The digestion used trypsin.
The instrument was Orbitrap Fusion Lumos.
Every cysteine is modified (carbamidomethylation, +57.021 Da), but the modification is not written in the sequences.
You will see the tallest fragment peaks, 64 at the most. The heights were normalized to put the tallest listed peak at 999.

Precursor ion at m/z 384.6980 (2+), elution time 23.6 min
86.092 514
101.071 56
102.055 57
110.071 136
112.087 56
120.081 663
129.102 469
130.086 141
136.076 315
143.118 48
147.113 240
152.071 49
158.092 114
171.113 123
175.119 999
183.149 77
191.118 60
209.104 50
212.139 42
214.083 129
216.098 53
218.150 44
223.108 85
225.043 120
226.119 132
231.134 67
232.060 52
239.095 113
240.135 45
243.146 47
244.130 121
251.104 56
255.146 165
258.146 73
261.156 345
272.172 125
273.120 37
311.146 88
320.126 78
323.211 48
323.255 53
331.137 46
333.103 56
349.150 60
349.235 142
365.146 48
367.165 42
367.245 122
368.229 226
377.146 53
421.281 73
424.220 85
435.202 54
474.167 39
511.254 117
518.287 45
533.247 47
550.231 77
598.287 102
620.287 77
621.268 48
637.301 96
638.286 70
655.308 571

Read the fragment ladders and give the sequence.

The precursor at m/z 384.6980, charge 2+, has a neutral mass of 767.381 Da.

The y-ion series, read from the C-terminus, with a start of 19.018 (water plus a proton):
y1 147.113: +128.095 = K
y2 261.156: +114.043 = N
y3 424.220: +163.064 = Y
y4 511.254: +87.034 = S
y5 598.287: +87.033 = S
y6 655.308: +57.021 = G
Interval from the last y ion to the full peptide (MH+): 113.08 = L/I

Stepping through the b ions from the N-terminus, beginning from a proton (1.007):
b2 171.113: +170.106 = possibly A + V, or G + L/I (order not shown)
b3 258.146: +87.033 = S

It matches IGSSYNK, which is 767.381 Da by calculation. The steps do not tell L from I, so the letters chosen there are not shown by the ladders.

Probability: 0.99
Interpreted peaks:
* 129.102 = y1-H2O
* 130.086 = y1-NH3
* 136.076 = immonium Y
* 143.118 = a2
* 147.113 = y1
* 171.113 = b2
* 240.135 = b3-H2O
* 243.146 = y2-H2O
* 244.130 = y2-NH3
* 258.146 = b3
* 261.156 = y2
* 365.146 = int(SYN)
* 424.220 = y3
* 511.254 = y4
* 598.287 = y5
* 637.301 = y6-H2O
* 638.286 = y6-NH3
* 655.308 = y6